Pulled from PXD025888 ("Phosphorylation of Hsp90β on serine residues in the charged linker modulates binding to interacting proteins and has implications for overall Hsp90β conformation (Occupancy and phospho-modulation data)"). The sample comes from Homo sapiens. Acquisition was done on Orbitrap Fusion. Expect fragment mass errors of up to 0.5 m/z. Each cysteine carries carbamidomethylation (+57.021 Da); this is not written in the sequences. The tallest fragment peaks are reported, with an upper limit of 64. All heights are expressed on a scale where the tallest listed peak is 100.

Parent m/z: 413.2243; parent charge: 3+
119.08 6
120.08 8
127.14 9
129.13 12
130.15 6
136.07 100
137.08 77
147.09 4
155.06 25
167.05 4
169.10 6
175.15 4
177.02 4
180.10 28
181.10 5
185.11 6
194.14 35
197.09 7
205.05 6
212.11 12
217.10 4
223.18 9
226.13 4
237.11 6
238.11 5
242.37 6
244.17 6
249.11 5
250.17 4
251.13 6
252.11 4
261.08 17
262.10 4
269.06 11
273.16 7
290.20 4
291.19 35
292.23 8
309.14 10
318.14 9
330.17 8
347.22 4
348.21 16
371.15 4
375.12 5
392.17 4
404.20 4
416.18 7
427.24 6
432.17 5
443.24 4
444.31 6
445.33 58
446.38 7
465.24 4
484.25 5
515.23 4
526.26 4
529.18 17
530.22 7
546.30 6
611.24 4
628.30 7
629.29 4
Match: IM[Oxidation]GPNYTPGK[Label:13C(6)15N(2)]K[Label:13C(6)15N(2)], almost certain
Modifications: oxidation on M2, a heavy SILAC label on K10 and a heavy SILAC label on K11 | Calculated monoisotopic mass: 1236.6507 Da | Explained intensity: 43% | Backbone bonds with an ion: 8 of 10 | Taxon: Homo sapiens | Measured neutral mass: 1236.651 Da | Order not fixed by the main ion series: I1-M2, P4-N5
What each peak is: 136.07 immonium Y, 155.06 y1, 223.18 y4^2, 261.08 b2, 291.19 y2, 318.14 b3, 330.17 y3-H2O, 348.21 y3, 445.33 y4, 446.38 y4 13C, 529.18 b5, 530.22 b5 13C, 546.30 y5